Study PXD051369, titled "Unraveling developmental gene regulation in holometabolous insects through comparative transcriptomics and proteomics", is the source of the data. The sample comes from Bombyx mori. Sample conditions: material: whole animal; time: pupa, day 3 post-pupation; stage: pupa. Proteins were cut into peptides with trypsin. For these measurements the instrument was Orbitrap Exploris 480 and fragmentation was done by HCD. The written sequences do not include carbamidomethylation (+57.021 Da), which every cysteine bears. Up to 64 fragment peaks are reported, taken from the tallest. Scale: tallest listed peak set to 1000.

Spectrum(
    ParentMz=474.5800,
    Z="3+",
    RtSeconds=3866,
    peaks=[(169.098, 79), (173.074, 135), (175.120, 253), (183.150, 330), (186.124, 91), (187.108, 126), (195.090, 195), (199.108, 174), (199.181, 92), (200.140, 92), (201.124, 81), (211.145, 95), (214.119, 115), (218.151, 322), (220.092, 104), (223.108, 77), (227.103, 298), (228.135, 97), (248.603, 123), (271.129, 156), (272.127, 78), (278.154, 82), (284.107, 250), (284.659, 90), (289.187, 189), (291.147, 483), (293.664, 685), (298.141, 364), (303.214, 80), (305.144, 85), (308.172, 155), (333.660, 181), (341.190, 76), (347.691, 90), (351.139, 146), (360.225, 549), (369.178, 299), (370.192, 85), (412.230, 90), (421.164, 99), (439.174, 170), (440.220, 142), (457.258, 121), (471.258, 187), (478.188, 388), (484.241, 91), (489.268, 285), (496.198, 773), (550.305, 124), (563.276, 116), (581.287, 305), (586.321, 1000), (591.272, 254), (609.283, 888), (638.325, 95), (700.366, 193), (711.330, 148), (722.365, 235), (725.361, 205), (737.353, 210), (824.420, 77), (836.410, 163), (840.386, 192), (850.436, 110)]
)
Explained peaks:
- 218.151: y2+ +AK
- 289.187: y3+ +A
- 360.225: y4+ +A
- 489.268: y5+ +E
- 586.321: y6+ +P
- 293.664: y6++
- 700.366: y7+ +N
- 439.174: b3+ +(+26)-M(ox)QH
- 220.092: b3++
- 496.198: b4+ +G
- 248.603: b4++
- 609.283: b5+ +L
- 305.144: b5++
- 722.365: b6+ +I
- 836.410: b7+ +N
- 200.140: y2-H2O+
- 201.124: y2-NH3+
- 471.258: y5-H2O+
- 284.659: y6-H2O++
- 284.107: b2-H2O+
- 421.164: b3-H2O+
- 478.188: b4-H2O+
- 591.272: b5-H2O+
- 581.287: a5+
- 199.108: int PE-CO
- 214.119: int AAA
- 227.103: int PE
- 228.135: int IN
- 272.127: int EAA
- 298.141: int PEA
- 308.172: int HGL
- 369.178: int PEAA
Assignment: (+26)-M(ox)QHGLINPEAAAK
Probability: 85%
Other possibilities: none found
Bond coverage: 9 of 12
Protein match: Sex-specific storage-protein 2 (SP2, P20613)
Location: 184-196
Organism: Bombyx mori
Measured neutral mass: 1420.718 Da
Order not shown by the fragments: M1-H3, A12-K13